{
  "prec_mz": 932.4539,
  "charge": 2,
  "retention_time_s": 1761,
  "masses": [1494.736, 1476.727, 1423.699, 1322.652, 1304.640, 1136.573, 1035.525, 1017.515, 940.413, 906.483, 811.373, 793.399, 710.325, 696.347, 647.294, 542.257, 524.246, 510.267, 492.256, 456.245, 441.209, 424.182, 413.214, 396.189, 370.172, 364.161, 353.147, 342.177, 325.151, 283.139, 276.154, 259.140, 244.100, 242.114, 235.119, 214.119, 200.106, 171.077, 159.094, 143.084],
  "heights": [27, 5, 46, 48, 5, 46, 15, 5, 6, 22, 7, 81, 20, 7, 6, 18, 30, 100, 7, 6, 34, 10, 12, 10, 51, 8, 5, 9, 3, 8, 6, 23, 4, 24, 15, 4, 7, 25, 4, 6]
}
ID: (+26.02)-SGAQATWTELPWPHEK, 0.80
Labelled peaks:
a2	143.08
b2	171.08
a3	214.12
int(PH)	235.12
b3	242.11
y2	276.15
a4	342.18
b4-NH3	353.15
int(PHE)	364.16
b4	370.17
y3-NH3	396.19
y3	413.21
b5-NH3	424.18
b5	441.21
y4-H2O	492.26
y4	510.27
b6-H2O	524.25
b6	542.26
int(PWPHE)	647.29
y5	696.35
b7-H2O	710.33
y6	793.40
b8-H2O	811.37
y7	906.48
b9-H2O	940.41
y8-H2O	1017.52
y8	1035.53
y9	1136.57
y10-H2O	1304.64
y10	1322.65
y11	1423.70
y12-H2O	1476.73
y12	1494.74

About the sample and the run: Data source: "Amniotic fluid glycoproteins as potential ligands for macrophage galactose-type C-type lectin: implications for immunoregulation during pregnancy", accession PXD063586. Source organism: Homo sapiens. Sample details: material: amniotic fluid. Protease: trypsin. Instrument used: Orbitrap Exploris 480.